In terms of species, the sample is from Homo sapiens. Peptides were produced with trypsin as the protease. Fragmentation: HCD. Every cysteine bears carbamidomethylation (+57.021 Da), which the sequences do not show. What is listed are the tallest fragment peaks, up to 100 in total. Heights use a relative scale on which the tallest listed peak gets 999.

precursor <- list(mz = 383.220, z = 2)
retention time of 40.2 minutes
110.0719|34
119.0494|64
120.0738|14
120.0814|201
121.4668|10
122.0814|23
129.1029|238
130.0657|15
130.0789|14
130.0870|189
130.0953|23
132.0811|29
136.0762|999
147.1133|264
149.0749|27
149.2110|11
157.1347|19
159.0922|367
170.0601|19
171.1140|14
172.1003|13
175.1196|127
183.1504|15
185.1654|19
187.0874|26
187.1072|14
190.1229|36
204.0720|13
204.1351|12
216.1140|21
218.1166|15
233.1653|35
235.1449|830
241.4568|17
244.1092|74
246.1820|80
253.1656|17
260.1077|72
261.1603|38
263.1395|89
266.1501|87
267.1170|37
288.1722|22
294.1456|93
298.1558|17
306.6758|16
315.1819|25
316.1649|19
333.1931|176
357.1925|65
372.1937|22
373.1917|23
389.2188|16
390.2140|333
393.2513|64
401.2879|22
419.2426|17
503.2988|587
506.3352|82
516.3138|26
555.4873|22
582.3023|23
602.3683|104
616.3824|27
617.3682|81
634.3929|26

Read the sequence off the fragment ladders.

The precursor ion (m/z 383.220, charge 2+) has a neutral mass of 764.425 Da.

y series, read from the C-terminus, beginning at water plus a proton (19.018):
y1 147.1133: +128.0955 = K
y2 333.1931: +186.0798 = W
y3 390.2140: +57.0209 = G
y4 503.2988: +113.0848 = L/I
y5 602.3683: +99.0695 = V
Spacing between the final y ion and MH+: 163.06 = Y

The peptide YVIGWK is the match, with a theoretical mass of 764.422 Da. Caveat: nothing in these steps tells L from I.

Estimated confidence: 98%
Labelled peaks: 147.1133: y1, 333.1931: y2, 390.2140: y3, 503.2988: y4, 602.3683: y5, 263.1395: b2, 129.1029: y1-H2O, 130.0870: y1-NH3, 315.1819: y2-H2O, 316.1649: y2-NH3, 373.1917: y3-NH3, 235.1449: a2, 171.1140: internal-IG, 216.1140: internal-GW-CO, 244.1092: internal-GW, 357.1925: internal-IGW, 136.0762: imm. Y, 159.0922: imm. W